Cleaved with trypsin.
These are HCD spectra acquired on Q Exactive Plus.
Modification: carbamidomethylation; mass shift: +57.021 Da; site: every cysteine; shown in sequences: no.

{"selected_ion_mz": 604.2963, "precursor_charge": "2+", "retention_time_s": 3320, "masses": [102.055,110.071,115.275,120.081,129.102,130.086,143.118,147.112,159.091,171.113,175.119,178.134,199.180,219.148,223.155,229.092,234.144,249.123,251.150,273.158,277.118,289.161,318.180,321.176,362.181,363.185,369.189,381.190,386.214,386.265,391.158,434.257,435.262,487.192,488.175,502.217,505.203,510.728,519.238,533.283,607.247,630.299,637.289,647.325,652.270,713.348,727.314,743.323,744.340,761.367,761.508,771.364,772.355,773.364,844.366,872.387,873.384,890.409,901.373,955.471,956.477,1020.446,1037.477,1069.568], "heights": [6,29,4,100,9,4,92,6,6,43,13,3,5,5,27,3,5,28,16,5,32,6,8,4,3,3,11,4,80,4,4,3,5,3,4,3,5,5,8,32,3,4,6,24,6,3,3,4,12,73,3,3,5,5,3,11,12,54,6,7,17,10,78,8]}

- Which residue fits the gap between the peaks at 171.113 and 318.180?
  The peaks are 147.067 apart, matching phenylalanine (F) with residue mass 147.068.

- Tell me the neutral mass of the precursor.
  Take the m/z, subtract 1.00728, multiply what remains by 2, and you get 1206.578 Da.

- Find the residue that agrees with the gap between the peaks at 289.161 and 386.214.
  The interval measures 97.053 and matches proline (P), residue mass 97.053.

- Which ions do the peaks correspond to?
  imm E at 102.055; imm F at 120.081; a2 at 143.118; b2 at 171.113; y1 at 175.119; internal NN at 229.092; internal FE-CO at 249.123; internal FE at 277.118; y2 at 289.161; b3 at 318.180; y3-NH3 at 369.189; y6^2 at 381.190; y3 at 386.214; internal FEN at 391.158; internal FENN at 505.203; y8-NH3^2 at 510.728; y8^2 at 519.238; y4 at 533.283; y5-NH3 at 630.299; y5 at 647.325; y6-NH3 at 744.340; y6 at 761.367; y7-NH3 at 873.384; y7 at 890.409; y8-NH3 at 1020.446; y8 at 1037.477

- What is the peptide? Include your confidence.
  AVFENNFPNR (confidence 99%)